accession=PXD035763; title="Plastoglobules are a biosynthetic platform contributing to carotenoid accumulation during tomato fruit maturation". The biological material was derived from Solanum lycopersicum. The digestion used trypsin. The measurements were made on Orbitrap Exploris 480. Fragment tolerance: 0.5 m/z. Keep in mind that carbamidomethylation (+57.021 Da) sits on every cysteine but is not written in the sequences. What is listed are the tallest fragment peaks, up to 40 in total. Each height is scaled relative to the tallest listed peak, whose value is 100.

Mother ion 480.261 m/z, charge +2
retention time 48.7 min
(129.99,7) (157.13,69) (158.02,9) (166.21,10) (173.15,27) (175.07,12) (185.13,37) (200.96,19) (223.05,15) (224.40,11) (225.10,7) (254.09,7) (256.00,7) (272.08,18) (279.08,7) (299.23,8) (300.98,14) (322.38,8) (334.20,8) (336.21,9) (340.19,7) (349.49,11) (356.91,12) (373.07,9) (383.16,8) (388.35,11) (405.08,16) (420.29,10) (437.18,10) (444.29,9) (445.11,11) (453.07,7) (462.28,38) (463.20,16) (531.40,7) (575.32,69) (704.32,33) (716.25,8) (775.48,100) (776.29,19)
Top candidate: ALAEAVTER, probability 0.99
Modifications: none
Formula: C40H70N12O15
Monoisotopic mass: 958.5084 Da
Intensity explained: 53%
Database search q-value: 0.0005
From protein: Uncharacterized protein (A0A3Q7I4X2)
Protein positions: 103-111
Protein's organism: Solanum lycopersicum
Measured neutral mass: 958.507 Da
Order taken from the database: A1-L2, A5-V6, T7-E8
Fragment assignments: 175.07 y1+, 405.08 y3+, 575.32 y5+, 704.32 y6+, 775.48 y7+, 388.35 y7++, 185.13 b2+, 256.00 b3+, 279.08 y5-H2O++, 157.13 a2+, 776.29 y7+ 13C